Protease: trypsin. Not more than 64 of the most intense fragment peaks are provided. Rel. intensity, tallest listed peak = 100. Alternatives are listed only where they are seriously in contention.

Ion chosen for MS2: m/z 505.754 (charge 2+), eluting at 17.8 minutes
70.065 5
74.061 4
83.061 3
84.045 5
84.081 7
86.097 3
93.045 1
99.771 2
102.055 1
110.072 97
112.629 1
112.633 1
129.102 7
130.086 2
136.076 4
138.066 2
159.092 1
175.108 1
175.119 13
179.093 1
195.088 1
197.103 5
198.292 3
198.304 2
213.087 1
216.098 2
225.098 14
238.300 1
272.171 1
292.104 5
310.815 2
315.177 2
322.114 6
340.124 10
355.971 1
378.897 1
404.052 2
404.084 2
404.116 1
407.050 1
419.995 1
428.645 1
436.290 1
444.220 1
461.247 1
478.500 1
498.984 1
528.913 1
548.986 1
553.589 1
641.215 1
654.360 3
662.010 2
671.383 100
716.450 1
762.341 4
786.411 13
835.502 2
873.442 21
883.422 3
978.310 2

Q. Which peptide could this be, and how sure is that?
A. HSDPISQAR (99%)

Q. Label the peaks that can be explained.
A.
  70.065 imm(P)
  84.045 imm(Q-NH3)
  86.097 imm(L/I)
  110.072 imm(H)
  175.119 y(1)
  197.103 a(2)
  213.087 internal DP
  216.098 internal SQ
  225.098 b(2)
  322.114 b(3)-H2O
  340.124 b(3)
  444.220 y(4)-NH3
  461.247 y(4)
  654.360 y(6)-NH3
  671.383 y(6)
  786.411 y(7)
  873.442 y(8)

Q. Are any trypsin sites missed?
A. It has none.

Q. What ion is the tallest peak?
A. That peak, m/z 671.383, is y(6): the last 6 residues (PISQAR), charge 1+.

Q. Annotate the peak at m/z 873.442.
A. The signal at m/z 873.442 corresponds to y(8), namely the last 8 residues (SDPISQAR), charge 1+.